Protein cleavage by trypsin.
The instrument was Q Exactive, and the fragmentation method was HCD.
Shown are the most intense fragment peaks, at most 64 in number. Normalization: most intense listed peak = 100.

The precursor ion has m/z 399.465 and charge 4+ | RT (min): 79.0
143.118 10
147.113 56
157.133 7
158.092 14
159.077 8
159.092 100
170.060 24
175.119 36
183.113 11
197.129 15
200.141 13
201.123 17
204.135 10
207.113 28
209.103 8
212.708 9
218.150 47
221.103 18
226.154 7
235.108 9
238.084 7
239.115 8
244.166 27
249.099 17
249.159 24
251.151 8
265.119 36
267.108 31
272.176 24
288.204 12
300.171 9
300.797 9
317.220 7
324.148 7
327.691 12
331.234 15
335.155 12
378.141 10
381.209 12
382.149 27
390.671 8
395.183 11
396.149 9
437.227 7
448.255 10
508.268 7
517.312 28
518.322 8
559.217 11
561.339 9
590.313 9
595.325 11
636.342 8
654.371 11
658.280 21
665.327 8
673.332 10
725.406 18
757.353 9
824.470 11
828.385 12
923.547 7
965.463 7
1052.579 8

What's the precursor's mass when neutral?
In daltons, 1593.831, from (m/z − 1.00728) × 4.

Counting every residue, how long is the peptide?
Residue count: 13.

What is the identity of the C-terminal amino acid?
Residue: lysine (K).

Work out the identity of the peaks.
y1 = 147.113, immonium W = 159.092, y2-H2O = 200.141, y2-NH3 = 201.123, y2 = 218.150, a2 = 249.159, y5^2 = 327.691, y3 = 331.234, int. EHE-H2O = 378.141, int. AHW = 395.183, int. EHE = 396.149, int. HWI = 437.227, int. AHWI = 508.268, y4 = 517.312, int. YEHE = 559.217, y10^2 = 595.325, y5 = 654.371, y6 = 725.406, y7 = 824.470, y8 = 923.547, y9 = 1052.579

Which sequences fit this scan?
LYEHEVVAHWIAK, 99%

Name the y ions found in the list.
y1, y2, y3, y4, y5, y6, y7, y8, y9 and y10.

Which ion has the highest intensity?
m/z: 159.092 | Ion: immonium W | Description: the immonium ion of tryptophan

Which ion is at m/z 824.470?
m/z 824.470 is assigned as y7, that is, the last 7 residues (VAHWIAK), charge 1+.

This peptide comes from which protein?
Acyl-CoA dehydrogenase family member 11 (Acad11, B3DMA2), residues 663 to 675.